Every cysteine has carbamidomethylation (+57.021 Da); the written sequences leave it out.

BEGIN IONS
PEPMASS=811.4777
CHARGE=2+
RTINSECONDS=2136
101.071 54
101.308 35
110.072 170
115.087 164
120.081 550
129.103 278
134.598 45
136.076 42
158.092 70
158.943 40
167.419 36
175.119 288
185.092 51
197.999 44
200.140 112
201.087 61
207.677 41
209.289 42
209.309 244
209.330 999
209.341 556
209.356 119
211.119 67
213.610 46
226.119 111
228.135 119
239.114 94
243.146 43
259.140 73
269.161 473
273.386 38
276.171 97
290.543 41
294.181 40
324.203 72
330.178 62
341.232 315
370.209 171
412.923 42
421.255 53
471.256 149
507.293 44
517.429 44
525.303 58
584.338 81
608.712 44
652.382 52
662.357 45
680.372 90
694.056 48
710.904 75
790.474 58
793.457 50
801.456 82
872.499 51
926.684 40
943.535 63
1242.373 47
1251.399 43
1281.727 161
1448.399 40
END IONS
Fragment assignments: [(175.119, "y1"), (276.171, "y2"), (801.456, "y9"), (872.499, "y10"), (943.535, "y11"), (1281.727, "y14"), (341.232, "b3"), (158.092, "y1-NH3"), (259.140, "y2-NH3"), (330.178, "y3-NH3"), (584.338, "y13-NH3^2"), (710.904, "y15-NH3^2"), (324.203, "b3-NH3"), (421.255, "b4-NH3"), (101.071, "immonium Q")]
Match: LARPLQAAAAAGALATR
Conf.: 0.90
Molecular formula: C70H124N24O20
Calculated mass: 1620.9424 Da
Precursor error: -0.9 ppm
Backbone bonds with an ion: 6 of 16
Precursor neutral mass: 1620.941 Da
Residues the ladder does not order: L1-R3, P4-Q6, A9-A15

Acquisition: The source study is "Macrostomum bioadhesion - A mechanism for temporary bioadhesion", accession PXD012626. Material from Macrostomum lignano was analysed. Footprint, tail tissue or PNA pull-down proteins reduced (DTT), alkylated (iodoacetamide), digested with trypsin, chymotrypsin, V8, LysC or LysN, ZipTip C18 cleanup; nano-HPLC C18 column coupled to Q Exactive. Experimental condition: strain: DV1. The peptides result from digestion with trypsin. Peptides were fragmented with HCD and the spectra were recorded on Q Exactive.